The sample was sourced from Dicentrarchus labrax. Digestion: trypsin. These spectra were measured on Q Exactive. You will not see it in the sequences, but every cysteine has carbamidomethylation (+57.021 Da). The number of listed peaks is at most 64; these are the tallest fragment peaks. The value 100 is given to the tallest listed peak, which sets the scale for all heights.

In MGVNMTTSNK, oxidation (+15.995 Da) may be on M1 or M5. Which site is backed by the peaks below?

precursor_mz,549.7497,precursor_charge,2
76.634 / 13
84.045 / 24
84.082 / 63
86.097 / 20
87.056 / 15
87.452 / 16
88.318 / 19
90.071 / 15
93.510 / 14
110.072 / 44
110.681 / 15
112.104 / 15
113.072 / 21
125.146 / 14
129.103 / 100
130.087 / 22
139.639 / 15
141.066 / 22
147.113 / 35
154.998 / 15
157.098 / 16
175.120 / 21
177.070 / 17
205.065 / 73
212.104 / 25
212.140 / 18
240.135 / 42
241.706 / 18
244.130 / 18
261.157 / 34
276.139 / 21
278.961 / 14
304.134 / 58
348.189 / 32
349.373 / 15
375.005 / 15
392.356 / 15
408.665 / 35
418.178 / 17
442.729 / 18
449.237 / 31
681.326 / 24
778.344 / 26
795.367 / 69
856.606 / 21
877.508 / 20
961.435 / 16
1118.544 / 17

It is M1, and not M5, that fits b2 at 205.065, b3 at 304.134 and y7 at 795.367. The site is M1, and the peptide is written M(ox)GVNMTTSNK.

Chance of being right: 99%
Identified fragments: 84.082 K-NH3 immonium | 87.056 N immonium | 129.103 y1-H2O | 130.087 y1-NH3 | 141.066 b2-CH4SO | 147.113 y1 | 177.070 a2 | 205.065 b2 | 240.135 b3-CH4SO | 244.130 y2-NH3 | 261.157 y2 | 276.139 a3 | 304.134 b3 | 348.189 y3 | 418.178 b4 | 449.237 y4 | 681.326 y6 | 778.344 y7-NH3 | 795.367 y7